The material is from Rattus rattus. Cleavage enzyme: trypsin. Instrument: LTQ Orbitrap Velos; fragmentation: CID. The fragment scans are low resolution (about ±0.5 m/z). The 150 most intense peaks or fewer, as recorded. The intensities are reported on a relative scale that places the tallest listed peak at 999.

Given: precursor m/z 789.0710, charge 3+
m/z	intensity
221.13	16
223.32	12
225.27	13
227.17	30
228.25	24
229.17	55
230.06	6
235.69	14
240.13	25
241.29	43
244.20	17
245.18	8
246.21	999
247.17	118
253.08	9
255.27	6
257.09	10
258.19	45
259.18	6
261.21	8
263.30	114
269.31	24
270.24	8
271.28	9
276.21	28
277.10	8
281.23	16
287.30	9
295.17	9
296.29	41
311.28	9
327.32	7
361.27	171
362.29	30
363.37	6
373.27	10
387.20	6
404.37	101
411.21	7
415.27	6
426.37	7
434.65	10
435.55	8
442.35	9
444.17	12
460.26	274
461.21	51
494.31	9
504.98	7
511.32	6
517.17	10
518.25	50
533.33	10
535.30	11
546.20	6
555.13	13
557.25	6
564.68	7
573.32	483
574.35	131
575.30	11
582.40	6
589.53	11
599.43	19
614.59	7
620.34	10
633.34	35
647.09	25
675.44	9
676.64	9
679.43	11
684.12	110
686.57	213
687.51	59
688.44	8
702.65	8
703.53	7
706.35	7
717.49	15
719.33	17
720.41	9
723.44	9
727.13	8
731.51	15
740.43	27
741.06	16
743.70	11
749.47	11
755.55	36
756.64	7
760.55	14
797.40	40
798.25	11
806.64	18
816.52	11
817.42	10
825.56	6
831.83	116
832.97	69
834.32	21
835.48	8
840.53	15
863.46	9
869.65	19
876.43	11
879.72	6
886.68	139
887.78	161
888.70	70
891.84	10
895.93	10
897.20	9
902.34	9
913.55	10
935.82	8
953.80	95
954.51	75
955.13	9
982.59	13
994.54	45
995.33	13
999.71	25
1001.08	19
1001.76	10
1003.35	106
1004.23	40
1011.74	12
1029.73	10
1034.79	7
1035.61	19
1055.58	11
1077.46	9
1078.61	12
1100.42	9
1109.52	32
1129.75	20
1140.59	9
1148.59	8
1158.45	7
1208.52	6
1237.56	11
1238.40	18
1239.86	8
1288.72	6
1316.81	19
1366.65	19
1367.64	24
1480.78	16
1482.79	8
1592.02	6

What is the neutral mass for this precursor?
2364.191 Da, found by subtracting 1.00728 from the m/z and multiplying the difference by 3.

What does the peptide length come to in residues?
18 residues in total.

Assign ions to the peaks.
229.17 (y2-NH3); 246.21 (y2); 361.27 (y3); 362.29 (y3 iso1); 404.37 (b1); 460.26 (y4); 461.21 (y4 iso1); 518.25 (b2); 573.32 (y5); 574.35 (y5 iso1); 633.34 (b3); 684.12 (b9^2); 686.57 (y6 or y12^2); 740.43 (b10^2); 755.55 (y7-H2O); 756.64 (y7-H2O iso1); 834.32 (b5); 835.48 (b5 iso1); 886.68 (y8); 953.80 (b14^2); 994.54 (b6); 999.71 (y9); 1003.35 (b15^2); 1109.52 (b7)

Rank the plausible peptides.
(itraq8)-VNDSNC(cam)DQELLSLLVDAR
Chance of being right: 0.99

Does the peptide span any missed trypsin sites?
It has none.